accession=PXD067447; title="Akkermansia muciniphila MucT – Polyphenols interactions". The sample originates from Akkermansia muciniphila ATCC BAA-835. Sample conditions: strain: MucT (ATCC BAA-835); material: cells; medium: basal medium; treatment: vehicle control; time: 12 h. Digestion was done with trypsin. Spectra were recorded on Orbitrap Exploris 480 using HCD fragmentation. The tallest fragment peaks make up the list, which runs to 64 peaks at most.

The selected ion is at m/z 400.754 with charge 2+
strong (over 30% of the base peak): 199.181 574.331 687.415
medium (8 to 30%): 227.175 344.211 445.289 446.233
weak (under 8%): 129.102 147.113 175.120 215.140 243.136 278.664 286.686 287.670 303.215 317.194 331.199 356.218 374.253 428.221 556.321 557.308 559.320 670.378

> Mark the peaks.
147.113 -> y1 +K, 303.215 -> y2 +R, 374.253 -> y3 +A, 445.289 -> y4 +A, 574.331 -> y5 +E, 287.670 -> y5 2+, 687.415 -> y6 +L, 344.211 -> y6 2+, 227.175 -> b2 +IL, 356.218 -> b3 +E, 129.102 -> y1-H2O, 556.321 -> y5-H2O, 557.308 -> y5-NH3, 278.664 -> y5-H2O 2+, 199.181 -> a2, 215.140 -> internal LE-CO, 243.136 -> internal LE

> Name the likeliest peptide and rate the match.
ILEAARK
Posterior probability: 0.85
Next best: LLEAARK (confidence 0.10)
The I/L forms fit the peaks equally well.

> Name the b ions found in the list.
b2 and b3.

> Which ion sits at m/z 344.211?
Assignment for m/z 344.211: y6 2+, i.e. the last 6 residues (LEAARK), charge 2+.

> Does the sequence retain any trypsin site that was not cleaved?
1 in total, after R6.